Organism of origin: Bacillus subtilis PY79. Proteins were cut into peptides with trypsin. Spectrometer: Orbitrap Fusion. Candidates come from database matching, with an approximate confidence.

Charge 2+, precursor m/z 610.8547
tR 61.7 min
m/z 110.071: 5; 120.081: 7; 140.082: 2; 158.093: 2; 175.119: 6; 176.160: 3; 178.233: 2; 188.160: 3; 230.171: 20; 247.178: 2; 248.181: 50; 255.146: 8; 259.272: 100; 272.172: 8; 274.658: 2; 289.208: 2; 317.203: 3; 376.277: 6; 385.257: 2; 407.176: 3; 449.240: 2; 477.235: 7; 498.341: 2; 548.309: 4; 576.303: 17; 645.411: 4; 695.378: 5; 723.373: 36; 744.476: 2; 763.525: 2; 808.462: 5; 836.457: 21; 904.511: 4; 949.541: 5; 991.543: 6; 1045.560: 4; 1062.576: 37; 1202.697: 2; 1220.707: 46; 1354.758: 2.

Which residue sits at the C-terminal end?
The residue is arginine (R).

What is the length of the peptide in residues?
8 residues in total.

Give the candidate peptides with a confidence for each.
[TMT6plex]-SC[Carbamidomethyl]VFIIPR (99%)

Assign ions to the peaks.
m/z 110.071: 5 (?); 120.081: 7 (imm(F)); 140.082: 2 (?); 158.093: 2 (y1-NH3+); 175.119: 6 (y1+); 176.160: 3 (?); 178.233: 2 (?); 188.160: 3 (?); 230.171: 20 (tag ion); 247.178: 2 (?); 248.181: 50 (?); 255.146: 8 (y2-NH3+); 259.272: 100 (?); 272.172: 8 (y2+); 274.658: 2 (?); 289.208: 2 (a1+); 317.203: 3 (b1+); 376.277: 6 (?); 385.257: 2 (y3+); 407.176: 3 (internal C[Carbamidomethyl]VF); 449.240: 2 (a2+); 477.235: 7 (b2+); 498.341: 2 (y4+); 548.309: 4 (a3+); 576.303: 17 (b3+); 645.411: 4 (y5+); 695.378: 5 (a4+); 723.373: 36 (b4+); 744.476: 2 (y6+); 763.525: 2 (?); 808.462: 5 (a5+); 836.457: 21 (b5+); 904.511: 4 (y7+); 949.541: 5 (b6+); 991.543: 6 (?); 1045.560: 4 (?); 1062.576: 37 (?); 1202.697: 2 (?); 1220.707: 46 (precursor+); 1354.758: 2 (?).